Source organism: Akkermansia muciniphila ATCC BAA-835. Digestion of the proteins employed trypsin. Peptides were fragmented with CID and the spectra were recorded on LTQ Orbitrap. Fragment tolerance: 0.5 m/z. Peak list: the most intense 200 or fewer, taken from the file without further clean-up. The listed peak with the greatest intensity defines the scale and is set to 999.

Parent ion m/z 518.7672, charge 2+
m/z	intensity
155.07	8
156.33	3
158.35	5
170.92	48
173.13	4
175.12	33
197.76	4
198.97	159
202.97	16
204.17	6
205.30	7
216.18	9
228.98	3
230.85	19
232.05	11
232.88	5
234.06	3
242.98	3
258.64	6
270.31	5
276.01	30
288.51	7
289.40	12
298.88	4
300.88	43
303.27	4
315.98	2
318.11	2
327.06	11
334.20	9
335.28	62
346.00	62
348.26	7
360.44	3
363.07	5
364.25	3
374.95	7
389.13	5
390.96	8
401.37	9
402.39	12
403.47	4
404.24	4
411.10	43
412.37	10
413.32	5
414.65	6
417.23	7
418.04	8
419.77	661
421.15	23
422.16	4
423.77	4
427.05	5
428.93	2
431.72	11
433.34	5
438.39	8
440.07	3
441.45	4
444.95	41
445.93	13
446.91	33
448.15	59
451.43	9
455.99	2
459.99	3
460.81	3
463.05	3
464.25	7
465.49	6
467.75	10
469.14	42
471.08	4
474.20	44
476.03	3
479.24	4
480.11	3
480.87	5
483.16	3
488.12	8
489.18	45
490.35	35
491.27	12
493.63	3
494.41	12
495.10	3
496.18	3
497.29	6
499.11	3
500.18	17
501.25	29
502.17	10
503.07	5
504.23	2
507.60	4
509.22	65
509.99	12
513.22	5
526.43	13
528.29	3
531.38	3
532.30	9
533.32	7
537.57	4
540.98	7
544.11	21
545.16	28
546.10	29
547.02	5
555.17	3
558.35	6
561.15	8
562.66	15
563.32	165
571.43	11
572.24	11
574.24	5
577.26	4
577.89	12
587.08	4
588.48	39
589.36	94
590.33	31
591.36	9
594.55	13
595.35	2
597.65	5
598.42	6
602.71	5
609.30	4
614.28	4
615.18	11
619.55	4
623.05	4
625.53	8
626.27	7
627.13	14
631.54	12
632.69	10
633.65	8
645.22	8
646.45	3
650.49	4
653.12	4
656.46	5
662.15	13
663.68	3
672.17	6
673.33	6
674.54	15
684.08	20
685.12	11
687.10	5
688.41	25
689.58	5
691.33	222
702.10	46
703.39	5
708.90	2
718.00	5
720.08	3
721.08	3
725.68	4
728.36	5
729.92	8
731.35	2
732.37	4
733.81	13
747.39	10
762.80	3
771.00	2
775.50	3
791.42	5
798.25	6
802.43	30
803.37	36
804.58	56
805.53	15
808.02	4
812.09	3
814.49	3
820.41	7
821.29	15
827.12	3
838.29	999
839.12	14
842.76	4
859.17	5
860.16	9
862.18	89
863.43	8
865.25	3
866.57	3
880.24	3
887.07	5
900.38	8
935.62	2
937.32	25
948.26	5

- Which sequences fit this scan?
  VVFQDLC(cam)R [0.99]

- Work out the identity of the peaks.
  175.12 [y1], 198.97 [b2], 419.77 [y6^2+], 448.15 [y3], 469.14 [y7^2+], 474.20 [b4], 545.16 [y4-H2O], 546.10 [y4-NH3], 547.02 [y4-NH3 isotope], 563.32 [y4], 589.36 [b5], 590.33 [b5 isotope], 691.33 [y5], 838.29 [y6], 839.12 [y6 isotope], 862.18 [b7], 937.32 [y7]

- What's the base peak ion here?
  The peak at m/z 838.29 is the ion y6, which here means the last 6 residues (FQDLCR), charge 1+.

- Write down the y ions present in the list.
  y1, y3, y4, y5, y6 and y7.